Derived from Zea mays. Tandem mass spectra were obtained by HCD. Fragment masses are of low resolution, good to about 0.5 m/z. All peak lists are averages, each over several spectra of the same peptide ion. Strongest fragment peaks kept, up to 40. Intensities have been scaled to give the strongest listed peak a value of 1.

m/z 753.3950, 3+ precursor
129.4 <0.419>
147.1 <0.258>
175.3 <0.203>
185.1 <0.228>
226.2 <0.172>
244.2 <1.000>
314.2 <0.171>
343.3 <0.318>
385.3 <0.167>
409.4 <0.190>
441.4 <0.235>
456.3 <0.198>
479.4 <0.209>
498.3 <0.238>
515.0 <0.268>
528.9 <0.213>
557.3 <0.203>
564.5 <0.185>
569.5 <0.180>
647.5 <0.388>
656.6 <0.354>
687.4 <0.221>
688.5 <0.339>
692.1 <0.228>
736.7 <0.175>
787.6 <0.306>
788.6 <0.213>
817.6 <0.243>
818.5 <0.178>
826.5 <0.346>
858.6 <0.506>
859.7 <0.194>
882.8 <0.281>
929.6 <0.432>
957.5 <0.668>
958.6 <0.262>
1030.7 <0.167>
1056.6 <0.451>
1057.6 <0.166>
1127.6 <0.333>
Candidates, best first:
1) GVM(ox)ITHGNMVATTAAVMTIVPK [90%]
2) GVMITHGNM(ox)VATTAAVMTIVPK [10%]
Positional isomers that this scan does not fully resolve.
Chemical formula: C97H168N26O29S3 | Monoisotopic mass: 2257.1633 Da | Intensity explained: 63% | Backbone bonds with an ion: 13 of 21 | Stretches of unproven order: G1-N8, M17-T18
Fragment assignments (best match): 147.1 -> y1; 244.2 -> y2; 343.3 -> y3; 456.3 -> y4; 688.5 -> y6; 787.6 -> y7; 858.6 -> y8; 929.6 -> y9; 1030.7 -> y10; 826.5 -> b8; 957.5 -> b9; 479.4 -> b9++; 528.9 -> b10++; 1127.6 -> b11; 564.5 -> b11++; 736.7 -> b15++; 226.2 -> y2-H2O; 656.6 -> b13-H2O++; 692.1 -> b14-H2O++; 557.3 -> y5 or y11-H2O++; 1056.6 -> b10 or b21++; 859.7 -> y8 13C